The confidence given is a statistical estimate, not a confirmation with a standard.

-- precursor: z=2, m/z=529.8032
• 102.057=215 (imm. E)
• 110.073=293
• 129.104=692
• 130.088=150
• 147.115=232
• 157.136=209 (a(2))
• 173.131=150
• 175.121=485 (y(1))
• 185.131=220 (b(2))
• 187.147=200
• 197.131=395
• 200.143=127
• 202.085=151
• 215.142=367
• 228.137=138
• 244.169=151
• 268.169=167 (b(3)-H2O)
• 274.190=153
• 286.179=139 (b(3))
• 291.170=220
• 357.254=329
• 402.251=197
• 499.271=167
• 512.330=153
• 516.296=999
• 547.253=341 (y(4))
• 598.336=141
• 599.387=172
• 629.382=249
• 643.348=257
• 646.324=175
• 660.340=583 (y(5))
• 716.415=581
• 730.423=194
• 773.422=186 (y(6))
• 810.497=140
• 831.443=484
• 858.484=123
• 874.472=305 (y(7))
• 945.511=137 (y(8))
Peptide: IATIIEENR, probability 99%
PTMs: none
Monoisotopic mass: 1057.5768 Da
Mass error: +14.2 ppm
Bonds covered: 6 of 8
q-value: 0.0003
Organism: Carnobacterium maltaromaticum
Order not shown by the fragments: E6-N8
Probably mixed in: SNQMIEPIK, 2+, precursor 530.29. Ions: 147.115 y(1) | 202.085 b(2) | 357.254 y(3) | 599.387 y(5) | 730.423 y(6) | 858.484 y(7)

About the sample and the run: Experimental condition: material: bacterial cells; medium: meat simulation medium; time: exponential growth phase. enzyme=trypsin. Data were collected with HCD fragmentation on Q Exactive HF-X.